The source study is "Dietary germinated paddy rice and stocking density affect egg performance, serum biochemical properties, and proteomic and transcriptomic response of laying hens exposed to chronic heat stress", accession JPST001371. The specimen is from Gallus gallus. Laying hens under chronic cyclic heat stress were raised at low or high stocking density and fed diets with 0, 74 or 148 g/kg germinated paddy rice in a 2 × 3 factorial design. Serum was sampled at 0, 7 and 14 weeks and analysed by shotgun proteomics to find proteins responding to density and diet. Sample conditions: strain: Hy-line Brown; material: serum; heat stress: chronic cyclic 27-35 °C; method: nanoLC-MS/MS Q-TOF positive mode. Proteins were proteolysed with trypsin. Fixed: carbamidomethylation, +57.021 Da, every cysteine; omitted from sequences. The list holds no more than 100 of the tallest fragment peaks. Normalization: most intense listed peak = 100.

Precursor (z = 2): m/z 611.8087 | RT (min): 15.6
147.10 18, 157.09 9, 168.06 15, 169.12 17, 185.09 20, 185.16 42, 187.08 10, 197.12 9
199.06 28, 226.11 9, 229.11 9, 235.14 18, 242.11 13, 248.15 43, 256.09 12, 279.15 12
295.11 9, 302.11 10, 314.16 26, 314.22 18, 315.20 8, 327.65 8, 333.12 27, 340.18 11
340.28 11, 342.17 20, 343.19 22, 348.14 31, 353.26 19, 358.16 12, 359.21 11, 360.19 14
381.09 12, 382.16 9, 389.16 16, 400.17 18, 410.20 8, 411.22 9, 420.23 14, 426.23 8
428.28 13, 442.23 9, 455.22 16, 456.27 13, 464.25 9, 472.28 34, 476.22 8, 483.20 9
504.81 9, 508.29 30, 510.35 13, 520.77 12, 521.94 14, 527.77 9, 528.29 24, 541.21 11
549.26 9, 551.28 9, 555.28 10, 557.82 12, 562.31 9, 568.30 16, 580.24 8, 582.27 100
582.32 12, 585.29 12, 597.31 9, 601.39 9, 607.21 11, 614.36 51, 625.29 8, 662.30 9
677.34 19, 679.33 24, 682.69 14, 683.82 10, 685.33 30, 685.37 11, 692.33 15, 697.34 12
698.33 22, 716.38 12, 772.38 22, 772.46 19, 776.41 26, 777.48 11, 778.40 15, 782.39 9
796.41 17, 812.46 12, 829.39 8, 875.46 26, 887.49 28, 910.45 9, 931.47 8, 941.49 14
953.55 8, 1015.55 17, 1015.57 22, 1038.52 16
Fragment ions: 248.15 y2+ +TK | 562.31 y5+ +LSN | 677.34 y6+ +D | 776.41 y7+ +V | 875.46 y8+ +V | 1038.52 y9+ +Y | 568.30 y10++ +P | 185.09 b2+ +SP | 348.14 b3+ +Y | 528.29 b5-H2O+ | 157.09 a2+
Suggested sequence: SPYVVDLSNTK
Confidence in the match: 0.90
Other contenders: none in contention
Mods: none | Theoretical neutral mass: 1221.6241 Da | Intensity explained: 15% | Bond coverage: 7 of 10